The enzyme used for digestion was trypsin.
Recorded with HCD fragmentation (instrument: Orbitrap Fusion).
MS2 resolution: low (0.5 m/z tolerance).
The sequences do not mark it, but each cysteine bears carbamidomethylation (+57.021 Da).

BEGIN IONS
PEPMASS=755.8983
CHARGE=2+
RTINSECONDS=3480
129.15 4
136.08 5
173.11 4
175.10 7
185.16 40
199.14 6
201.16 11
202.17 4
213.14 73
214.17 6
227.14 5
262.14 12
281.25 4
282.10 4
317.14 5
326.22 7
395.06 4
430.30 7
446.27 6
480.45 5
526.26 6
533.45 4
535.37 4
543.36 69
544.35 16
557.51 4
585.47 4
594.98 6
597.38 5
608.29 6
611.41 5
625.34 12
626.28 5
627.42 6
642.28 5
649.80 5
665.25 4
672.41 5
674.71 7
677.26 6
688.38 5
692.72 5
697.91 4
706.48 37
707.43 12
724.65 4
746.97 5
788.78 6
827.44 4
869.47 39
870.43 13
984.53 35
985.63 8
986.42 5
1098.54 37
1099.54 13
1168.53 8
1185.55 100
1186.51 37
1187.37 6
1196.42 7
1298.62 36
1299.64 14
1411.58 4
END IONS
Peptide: VLISNDYYPALSR [very strong]
Theoretical neutral mass: 1509.7827 Da
Bond coverage: 10 of 12
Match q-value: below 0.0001
Neutral mass: 1509.782 Da
Residues whose order the peaks leave open: V1-L2, A10-L11
Peak annotations: imm(Y) = 136.08, y1+ = 175.10, a2+ = 185.16, b2+ = 213.14, y2+ = 262.14, b3+ = 326.22, y4+ = 446.27, y5-NH3+ = 526.26, y5+ = 543.36, y5+ isotope = 544.35, b6-NH3+ = 625.34, b6-NH3+ isotope = 626.28, b6+ = 642.28, y11++ = 649.80, y6-H2O+ = 688.38, y6+ = 706.48, y6+ isotope = 707.43, precursor-H2O++ = 746.97, y7+ = 869.47, y7+ isotope = 870.43, y8+ = 984.53, y8+ isotope = 985.63, y9+ = 1098.54, y9+ isotope = 1099.54, y10-NH3+ = 1168.53, y10+ = 1185.55, y10+ isotope = 1186.51, y11+ = 1298.62, y11+ isotope = 1299.64